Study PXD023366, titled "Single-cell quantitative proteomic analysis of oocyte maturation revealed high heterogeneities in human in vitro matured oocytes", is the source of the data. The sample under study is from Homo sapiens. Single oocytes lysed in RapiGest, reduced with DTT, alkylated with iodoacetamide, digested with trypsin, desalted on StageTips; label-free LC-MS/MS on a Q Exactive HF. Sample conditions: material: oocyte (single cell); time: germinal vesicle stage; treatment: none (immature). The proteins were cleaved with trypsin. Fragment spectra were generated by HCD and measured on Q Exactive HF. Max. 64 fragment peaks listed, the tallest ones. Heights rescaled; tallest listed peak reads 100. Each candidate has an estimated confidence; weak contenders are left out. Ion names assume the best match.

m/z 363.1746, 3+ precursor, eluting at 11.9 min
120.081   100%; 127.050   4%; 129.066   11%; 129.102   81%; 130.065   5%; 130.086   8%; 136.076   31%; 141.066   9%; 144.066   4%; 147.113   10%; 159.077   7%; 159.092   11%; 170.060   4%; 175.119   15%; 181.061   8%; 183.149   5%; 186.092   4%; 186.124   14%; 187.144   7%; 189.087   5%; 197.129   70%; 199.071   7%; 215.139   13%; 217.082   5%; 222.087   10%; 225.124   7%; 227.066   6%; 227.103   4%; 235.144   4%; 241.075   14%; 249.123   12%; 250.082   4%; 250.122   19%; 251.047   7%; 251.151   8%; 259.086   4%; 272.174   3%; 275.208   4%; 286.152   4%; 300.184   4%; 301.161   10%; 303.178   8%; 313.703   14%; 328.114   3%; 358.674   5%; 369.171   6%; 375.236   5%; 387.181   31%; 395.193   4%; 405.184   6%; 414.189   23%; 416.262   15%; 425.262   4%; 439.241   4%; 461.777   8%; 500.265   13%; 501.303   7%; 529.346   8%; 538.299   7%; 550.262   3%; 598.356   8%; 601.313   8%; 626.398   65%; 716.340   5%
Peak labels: y1 +K at 147.113, y2 +C at 250.122, y3 +H at 387.181, y4 +L at 500.265, y5 +T at 601.313, y5(2+) at 301.161, y6 +D at 716.340, y6(2+) at 358.674, y1-H2O at 129.102, y1-NH3 at 130.086, y3-H2O at 369.171, y7-H2O(2+) at 414.189, b2-H2O at 225.124, a2 at 215.139
Proposed peptide: ELEDTLHCK
Posterior probability: 0.99
Other possibilities: n/a
Monoisotopic mass: 1086.5016 Da
Precursor error: +0.4 ppm
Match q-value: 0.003
Species: Homo sapiens